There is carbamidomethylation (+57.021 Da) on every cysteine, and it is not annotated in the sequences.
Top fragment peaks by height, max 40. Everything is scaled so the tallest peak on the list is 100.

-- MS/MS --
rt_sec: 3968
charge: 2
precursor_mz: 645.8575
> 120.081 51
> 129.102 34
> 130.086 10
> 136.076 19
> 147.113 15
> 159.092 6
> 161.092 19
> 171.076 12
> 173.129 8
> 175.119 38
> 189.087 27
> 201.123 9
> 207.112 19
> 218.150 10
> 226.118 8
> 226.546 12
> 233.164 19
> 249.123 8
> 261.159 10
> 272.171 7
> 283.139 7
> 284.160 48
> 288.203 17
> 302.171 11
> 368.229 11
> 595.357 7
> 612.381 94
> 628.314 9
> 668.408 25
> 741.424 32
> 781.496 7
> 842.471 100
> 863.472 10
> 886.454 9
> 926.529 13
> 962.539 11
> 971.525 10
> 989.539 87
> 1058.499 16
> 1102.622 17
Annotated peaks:
m/z 842.471: y(7)
m/z 612.381: y(5)
m/z 989.539: y(8)
m/z 120.081: imm F
m/z 284.160: b(3)-H2O
m/z 175.119: y(1)
m/z 741.424: y(6)
m/z 189.087: b(2)
m/z 161.092: a(2)
m/z 233.164: internal-LF-CO
m/z 1102.622: y(9)
m/z 288.203: y(2)
m/z 171.076: b(2)-H2O
m/z 302.171: b(3)
m/z 261.159: internal-LF
m/z 971.525: y(8)-H2O
m/z 201.123: internal-SL
m/z 173.129: internal-SL-CO
m/z 249.123: internal-FT
m/z 226.118: internal-PQ
m/z 595.357: y(5)-NH3
Call: TSLFTEPQVIR
P(correct): 0.99
Modified residues: none
Share of listed intensity explained: 72%
Bonds covered: 7 of 10
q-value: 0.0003
Protein match: Uncharacterized protein (Ferpe_1333, H9UD17)
Location: 221-231
Taxon: Fervidobacterium pennivorans
Termini: one end was not made by the enzyme
Residues the ladder does not order: T1-S2, P7-V9

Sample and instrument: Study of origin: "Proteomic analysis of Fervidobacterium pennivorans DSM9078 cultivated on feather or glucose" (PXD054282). Origin (species): Fervidobacterium pennivorans DSM 9078. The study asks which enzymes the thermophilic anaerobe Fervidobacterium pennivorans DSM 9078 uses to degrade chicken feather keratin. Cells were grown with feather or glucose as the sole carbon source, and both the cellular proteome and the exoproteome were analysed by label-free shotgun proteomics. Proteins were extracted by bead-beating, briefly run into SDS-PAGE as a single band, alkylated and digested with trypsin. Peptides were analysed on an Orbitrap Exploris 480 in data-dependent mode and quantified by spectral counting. Recorded for this sample: strain: DSM 9078; genome: CP003260. Digestion enzyme: trypsin. The instrument was Orbitrap Exploris 480.